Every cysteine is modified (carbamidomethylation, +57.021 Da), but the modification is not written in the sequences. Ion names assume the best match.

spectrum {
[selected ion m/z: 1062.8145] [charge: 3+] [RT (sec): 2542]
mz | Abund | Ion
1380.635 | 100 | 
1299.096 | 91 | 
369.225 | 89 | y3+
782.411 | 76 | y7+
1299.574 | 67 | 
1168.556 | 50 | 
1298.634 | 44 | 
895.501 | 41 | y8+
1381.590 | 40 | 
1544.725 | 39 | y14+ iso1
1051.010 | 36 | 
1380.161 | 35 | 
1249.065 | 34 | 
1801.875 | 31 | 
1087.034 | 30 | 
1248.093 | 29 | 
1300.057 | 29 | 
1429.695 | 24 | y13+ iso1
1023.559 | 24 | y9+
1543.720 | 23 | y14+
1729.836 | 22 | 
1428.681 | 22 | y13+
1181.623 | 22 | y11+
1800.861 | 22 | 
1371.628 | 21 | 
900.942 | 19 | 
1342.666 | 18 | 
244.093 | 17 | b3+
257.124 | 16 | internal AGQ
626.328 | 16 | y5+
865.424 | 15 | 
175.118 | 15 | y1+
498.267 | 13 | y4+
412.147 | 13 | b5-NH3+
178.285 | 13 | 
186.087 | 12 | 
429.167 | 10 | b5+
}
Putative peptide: GDAGQYTCYASNVAGKDSCSAQLGVQEPPR
Probability: 0.90
Modifications: only the fixed ones; Molecular formula: C131H204N40O49S2; Explained intensity: 38%; From protein: Titin (Ttn, A2ASS6); Position in protein: 8165-8194; Organism: Mus musculus; Measured neutral mass: 3185.422 Da; Order taken from the database: G1-A3, G4-Q5, Y6-K16, S18-C19, S20-A21, G24-V25

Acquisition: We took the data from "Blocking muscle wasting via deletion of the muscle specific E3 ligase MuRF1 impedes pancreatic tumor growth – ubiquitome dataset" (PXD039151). Organism: Mus musculus. Recorded for this sample: material: tibialis anterior muscle (pooled); extract: diGly (K-ε-GG) ubiquitin remnant peptide enrichment. Protein digestion was performed with trypsin. Spectra from Orbitrap Fusion Lumos, fragmentation method HCD.